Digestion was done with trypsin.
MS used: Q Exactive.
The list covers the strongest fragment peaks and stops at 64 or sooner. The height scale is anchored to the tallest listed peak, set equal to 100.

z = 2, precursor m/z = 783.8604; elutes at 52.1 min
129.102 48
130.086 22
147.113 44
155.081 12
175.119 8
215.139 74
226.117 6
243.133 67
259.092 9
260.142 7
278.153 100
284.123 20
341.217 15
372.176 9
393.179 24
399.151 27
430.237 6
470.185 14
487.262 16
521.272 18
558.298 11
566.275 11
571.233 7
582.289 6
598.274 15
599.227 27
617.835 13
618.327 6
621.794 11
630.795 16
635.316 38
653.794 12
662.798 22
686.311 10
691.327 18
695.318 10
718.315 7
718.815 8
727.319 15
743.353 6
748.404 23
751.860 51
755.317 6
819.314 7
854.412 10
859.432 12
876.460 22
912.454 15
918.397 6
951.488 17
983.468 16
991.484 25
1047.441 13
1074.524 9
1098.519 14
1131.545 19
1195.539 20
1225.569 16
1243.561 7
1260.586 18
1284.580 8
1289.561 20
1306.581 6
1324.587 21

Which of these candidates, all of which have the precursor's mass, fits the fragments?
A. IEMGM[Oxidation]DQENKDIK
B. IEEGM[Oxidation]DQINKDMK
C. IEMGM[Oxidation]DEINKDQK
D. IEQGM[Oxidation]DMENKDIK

Answer: B
Match counts for b and y ions: 5 for A, 17 for B, 5 for C and 5 for D.

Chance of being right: 99%
Fragment assignments: 147.113 is y1, 278.153 is y2, 393.179 is y3, 521.272 is y4, 635.316 is y5, 748.404 is y6, 876.460 is y7, 991.484 is y8, 1195.539 is y10, 598.274 is y10^2, 1324.587 is y11, 662.798 is y11^2, 727.319 is y12^2, 243.133 is b2, 372.176 is b3, 819.314 is b7, 1289.561 is b11, 129.102 is y1-H2O, 130.086 is y1-NH3, 260.142 is y2-H2O, 859.432 is y7-NH3, 1074.524 is y9-CH4SO, 1131.545 is y10-CH4SO, 566.275 is y10-CH4SO^2, 1260.586 is y11-CH4SO, 1306.581 is y11-H2O, 630.795 is y11-CH4SO^2, 653.794 is y11-H2O^2, 695.318 is y12-CH4SO^2, 718.315 is y12-H2O^2, 755.317 is b7-CH4SO, 1225.569 is b11-CH4SO, 215.139 is a2, 751.860 is parent-CH4SO^2, 259.092 is internal EE, 718.815 is y12-H2O^2 iso1